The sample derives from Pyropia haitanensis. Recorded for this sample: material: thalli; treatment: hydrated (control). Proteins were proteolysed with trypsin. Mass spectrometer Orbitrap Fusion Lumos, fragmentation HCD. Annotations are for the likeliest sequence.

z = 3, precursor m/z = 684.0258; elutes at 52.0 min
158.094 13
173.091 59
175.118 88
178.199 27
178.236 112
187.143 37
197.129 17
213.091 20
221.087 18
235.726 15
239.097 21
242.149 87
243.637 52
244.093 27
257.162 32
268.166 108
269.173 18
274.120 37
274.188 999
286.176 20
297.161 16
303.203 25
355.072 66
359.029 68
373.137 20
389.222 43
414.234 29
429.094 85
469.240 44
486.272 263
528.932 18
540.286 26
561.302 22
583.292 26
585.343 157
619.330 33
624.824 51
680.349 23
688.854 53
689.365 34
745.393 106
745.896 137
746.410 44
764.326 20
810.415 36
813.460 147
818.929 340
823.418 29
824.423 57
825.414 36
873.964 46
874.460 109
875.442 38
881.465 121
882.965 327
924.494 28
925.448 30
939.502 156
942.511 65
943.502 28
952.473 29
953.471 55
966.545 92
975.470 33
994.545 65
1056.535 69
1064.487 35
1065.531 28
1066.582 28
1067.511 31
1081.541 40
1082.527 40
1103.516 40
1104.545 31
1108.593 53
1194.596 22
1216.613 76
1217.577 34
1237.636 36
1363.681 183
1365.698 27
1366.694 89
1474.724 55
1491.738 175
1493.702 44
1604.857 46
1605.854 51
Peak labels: none made
Assignment: not identified